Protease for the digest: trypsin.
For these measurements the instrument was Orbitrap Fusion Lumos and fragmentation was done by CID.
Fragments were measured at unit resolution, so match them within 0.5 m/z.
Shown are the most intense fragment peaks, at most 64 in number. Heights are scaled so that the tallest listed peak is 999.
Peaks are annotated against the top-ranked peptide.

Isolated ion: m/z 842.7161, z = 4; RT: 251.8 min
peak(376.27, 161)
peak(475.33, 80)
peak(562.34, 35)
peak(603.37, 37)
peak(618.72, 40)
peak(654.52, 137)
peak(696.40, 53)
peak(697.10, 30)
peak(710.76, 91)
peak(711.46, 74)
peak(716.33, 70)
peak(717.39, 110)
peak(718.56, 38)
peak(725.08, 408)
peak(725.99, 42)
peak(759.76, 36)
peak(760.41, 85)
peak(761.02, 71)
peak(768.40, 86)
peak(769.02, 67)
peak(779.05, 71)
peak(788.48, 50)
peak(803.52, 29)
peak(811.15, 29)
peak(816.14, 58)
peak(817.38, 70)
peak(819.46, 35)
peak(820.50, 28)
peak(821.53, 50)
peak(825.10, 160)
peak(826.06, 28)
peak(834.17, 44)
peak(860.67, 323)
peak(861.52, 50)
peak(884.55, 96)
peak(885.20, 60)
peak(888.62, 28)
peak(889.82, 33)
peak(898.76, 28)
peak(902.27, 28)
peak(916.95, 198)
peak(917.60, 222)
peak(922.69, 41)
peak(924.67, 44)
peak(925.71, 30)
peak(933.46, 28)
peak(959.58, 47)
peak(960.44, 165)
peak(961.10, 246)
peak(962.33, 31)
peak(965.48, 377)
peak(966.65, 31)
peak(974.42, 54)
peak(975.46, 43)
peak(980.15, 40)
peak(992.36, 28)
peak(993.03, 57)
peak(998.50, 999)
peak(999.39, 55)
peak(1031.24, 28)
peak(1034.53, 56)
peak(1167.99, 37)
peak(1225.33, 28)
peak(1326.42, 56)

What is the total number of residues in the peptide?
A total of 26 residues.

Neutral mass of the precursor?
Neutral mass: 3366.835 Da; formula: (m/z − 1.00728) × 4.

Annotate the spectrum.
y1 at 376.27 | y2 at 475.33 | y3 at 603.37 | y4 at 717.39 | y5 at 788.48 | y9(2+) at 725.08 | y10(2+) at 768.40 | y15(2+) at 1031.24 | b11(2+) at 654.52 | b13(2+) at 760.41 | b15(2+) at 860.67 | b16(2+) at 916.95 | b17(2+) at 960.44 | b20(2+) at 1225.33 | b22(2+) at 1326.42 | b14(2+) or y11(2+) at 825.10 | y14-18(2+) or b24(3+) at 965.48 | y4 13C at 718.56

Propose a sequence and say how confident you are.
1) (tmt)-GPGTSFEFALAIVEALSGK(tmt)DMANQVK(tmt) - 99%

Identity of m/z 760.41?
m/z 760.41 is labelled b13(2+), which refers to the first 13 residues (GPGTSFEFALAIV), charge 2+.

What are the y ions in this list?
y1, y2, y3, y4, y5, y9, y10 and y15.